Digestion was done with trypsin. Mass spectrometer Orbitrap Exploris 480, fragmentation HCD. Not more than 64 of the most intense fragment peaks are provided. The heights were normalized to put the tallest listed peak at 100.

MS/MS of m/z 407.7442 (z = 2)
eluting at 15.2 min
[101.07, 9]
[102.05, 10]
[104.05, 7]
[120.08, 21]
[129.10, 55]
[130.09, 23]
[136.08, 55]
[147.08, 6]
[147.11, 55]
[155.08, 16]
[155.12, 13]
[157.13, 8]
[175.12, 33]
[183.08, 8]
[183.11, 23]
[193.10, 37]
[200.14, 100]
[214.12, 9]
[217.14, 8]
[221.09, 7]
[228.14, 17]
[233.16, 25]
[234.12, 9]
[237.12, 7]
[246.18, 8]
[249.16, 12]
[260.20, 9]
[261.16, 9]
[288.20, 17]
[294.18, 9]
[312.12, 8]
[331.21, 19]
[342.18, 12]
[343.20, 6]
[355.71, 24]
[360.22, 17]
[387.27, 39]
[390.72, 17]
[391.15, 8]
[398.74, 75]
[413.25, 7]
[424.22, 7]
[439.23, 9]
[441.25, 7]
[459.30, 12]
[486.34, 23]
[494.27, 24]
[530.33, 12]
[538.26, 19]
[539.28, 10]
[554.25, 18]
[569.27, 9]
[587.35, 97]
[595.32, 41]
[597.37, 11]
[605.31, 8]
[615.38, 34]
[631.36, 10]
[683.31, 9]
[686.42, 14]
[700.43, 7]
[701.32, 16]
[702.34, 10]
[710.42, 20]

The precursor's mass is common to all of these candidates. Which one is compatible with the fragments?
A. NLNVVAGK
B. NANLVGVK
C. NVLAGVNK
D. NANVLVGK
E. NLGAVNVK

E, i.e. NLGAVNVK.

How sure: almost certain
Peaks accounted for:
  129.10 y1-18
  130.09 y1-17
  147.11 y1
  200.14 a2
  228.14 b2
  246.18 y2
  294.18 y6^2
  342.18 internal GAVN
  343.20 y3-17
  360.22 y3
  398.74 prec-18^2
  459.30 y4
  530.33 y5
  587.35 y6
  700.43 y7